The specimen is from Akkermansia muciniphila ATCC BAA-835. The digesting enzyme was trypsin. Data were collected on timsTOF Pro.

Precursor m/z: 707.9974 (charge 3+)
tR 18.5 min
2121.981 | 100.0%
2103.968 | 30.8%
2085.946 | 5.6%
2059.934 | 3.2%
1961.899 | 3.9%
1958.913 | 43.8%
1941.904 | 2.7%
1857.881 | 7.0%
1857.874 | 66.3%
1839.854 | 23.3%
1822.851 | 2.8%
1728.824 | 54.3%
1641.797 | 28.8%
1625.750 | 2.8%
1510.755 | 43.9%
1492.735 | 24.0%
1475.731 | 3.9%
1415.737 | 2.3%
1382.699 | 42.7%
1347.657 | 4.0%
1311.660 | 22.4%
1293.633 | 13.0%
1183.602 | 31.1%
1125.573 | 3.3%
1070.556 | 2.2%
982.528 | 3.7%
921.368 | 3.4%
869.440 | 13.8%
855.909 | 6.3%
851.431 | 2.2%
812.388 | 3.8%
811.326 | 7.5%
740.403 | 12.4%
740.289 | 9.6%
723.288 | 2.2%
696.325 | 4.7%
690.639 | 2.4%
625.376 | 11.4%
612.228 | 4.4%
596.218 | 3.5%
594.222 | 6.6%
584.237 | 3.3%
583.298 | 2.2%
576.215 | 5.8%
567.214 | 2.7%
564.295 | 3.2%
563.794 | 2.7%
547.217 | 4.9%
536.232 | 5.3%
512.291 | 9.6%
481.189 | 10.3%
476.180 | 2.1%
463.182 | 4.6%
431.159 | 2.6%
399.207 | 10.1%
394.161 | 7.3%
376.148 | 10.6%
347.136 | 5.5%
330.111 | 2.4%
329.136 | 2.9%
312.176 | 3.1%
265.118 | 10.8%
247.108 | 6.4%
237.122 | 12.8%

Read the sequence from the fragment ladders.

Precursor at m/z 707.9974 and 3+, hence neutral mass 2120.970 Da.

y series (read from the C-terminus; start 19.018, water plus a proton):
y2 312.176: +293.158 = a gap, perhaps H + R
y3 399.207: +87.031 = S
y4 512.291: +113.084 = L/I
y5 625.376: +113.085 = L/I
y6 740.403: +115.027 = D
y7 869.440: +129.037 = E
y8 982.528: +113.088 = L/I
y? 1183.602: +201.074 = a gap, perhaps N + S
y? 1311.660: +128.058 = Q
y? 1382.699: +71.039 = A
y? 1510.755: +128.056 = Q
y? 1641.797: +131.042 = M
y? 1728.824: +87.027 = S
y? 1857.874: +129.050 = E
y? 1958.913: +101.039 = T
Step from the final y ion to the whole peptide (MH+): 163.06 = Y

Here is the b series, read from the N-terminus and starting from a proton (1.007):
b2 265.118: +264.111 = a gap, perhaps T + Y
b3 394.161: +129.043 = E
b4 481.189: +87.028 = S
b5 612.228: +131.039 = M
b6 740.289: +128.061 = Q
b7 811.326: +71.037 = A

Together the steps give YTESMQAQ{201.074}LEDLLS{293.158}, with each open stretch written as its mass. L = Leu or Ile.

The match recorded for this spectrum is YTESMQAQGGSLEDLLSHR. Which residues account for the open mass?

Gap 201.074 -> GGS (201.075)
Gap 293.158 -> HR (293.160)
Calculated mass 2120.980 Da; observed 2120.970 Da.

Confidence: very strong
What each peak is: a2+ = 237.12, b2-H2O+ = 247.11, b2+ = 265.12, y2+ = 312.18, SMQ internal = 347.14, b3-H2O+ = 376.15, b3+ = 394.16, y3+ = 399.21, b4-H2O+ = 463.18, ESMQ internal = 476.18, b4+ = 481.19, y4+ = 512.29, y10++ = 563.79, y10++ iso1 = 564.30, y11-H2O++ = 583.30, a5+ = 584.24, b5-H2O+ = 594.22, b5+ = 612.23, y5+ = 625.38, b6+ = 740.29, y6+ = 740.40, b7+ = 811.33, y15-H2O++ = 812.39, y7-H2O+ = 851.43, y16-H2O++ = 855.91, y7+ = 869.44, b8-H2O+ = 921.37, y8+ = 982.53, y11+ = 1183.60, y12+ = 1311.66, y13+ = 1382.70, y14-H2O+ = 1492.74, y14+ = 1510.76, y15+ = 1641.80, y16+ = 1728.82, y17-H2O+ = 1839.85, y17+ = 1857.87, y18-NH3+ = 1941.90, y18+ = 1958.91, p+ = 2121.98